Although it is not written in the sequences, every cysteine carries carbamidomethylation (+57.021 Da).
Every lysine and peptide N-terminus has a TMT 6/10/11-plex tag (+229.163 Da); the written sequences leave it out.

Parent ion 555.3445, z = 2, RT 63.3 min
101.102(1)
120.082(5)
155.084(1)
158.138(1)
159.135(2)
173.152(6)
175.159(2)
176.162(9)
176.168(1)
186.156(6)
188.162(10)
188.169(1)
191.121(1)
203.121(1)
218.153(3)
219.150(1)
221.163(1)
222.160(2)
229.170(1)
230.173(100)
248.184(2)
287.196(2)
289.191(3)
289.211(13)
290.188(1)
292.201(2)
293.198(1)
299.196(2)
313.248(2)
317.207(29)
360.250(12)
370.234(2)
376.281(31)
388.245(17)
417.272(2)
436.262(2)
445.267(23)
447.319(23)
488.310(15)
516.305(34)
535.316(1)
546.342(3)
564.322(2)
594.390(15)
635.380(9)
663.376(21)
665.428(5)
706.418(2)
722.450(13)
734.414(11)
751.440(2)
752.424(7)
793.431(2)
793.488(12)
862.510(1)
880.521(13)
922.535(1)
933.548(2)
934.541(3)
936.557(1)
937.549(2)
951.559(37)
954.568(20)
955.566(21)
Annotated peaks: 376.281 y1 +K, 447.319 y2 +A, 594.390 y3 +F, 665.428 y4 +A, 722.450 y5 +G, 793.488 y6 +A, 317.207 b1 +S, 388.245 b2 +A, 445.267 b3 +G, 516.305 b4 +A, 663.376 b5 +F, 734.414 b6 +A, 370.234 b2-H2O, 289.211 a1, 360.250 a2, 417.272 a3, 488.310 a4, 635.380 a5, 706.418 a6, 546.342 p-H2O^2, 120.082 Imm-F, 230.173 cleaved tag
Call: SAGAFAK
Confidence: 99%
PTMs: only the fixed ones; Chemical formula: C45[13C]8H86N10[15N]2O13; Bonds covered: 6 of 6; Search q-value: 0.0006; Protein match: Carbon monoxide dehydrogenase (Dhaf_2798, B8FXA3); Residues the ladder does not order: none

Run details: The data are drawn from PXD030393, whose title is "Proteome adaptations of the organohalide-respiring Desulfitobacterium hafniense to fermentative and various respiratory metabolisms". Sample species: Desulfitobacterium hafniense DCB-2. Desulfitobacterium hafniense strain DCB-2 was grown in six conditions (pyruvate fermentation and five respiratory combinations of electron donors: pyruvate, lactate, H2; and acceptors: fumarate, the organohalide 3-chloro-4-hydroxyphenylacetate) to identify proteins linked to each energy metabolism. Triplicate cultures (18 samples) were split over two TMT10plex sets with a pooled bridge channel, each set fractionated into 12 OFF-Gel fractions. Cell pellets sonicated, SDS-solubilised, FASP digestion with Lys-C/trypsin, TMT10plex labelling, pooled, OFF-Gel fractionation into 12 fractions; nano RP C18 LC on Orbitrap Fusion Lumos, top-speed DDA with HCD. Recorded for this sample: strain: DCB-2; material: cells; extract: OFF-Gel peptide fraction; fraction: 12. Digestion of the proteins employed trypsin. Run on Orbitrap Fusion Lumos, fragmented with HCD.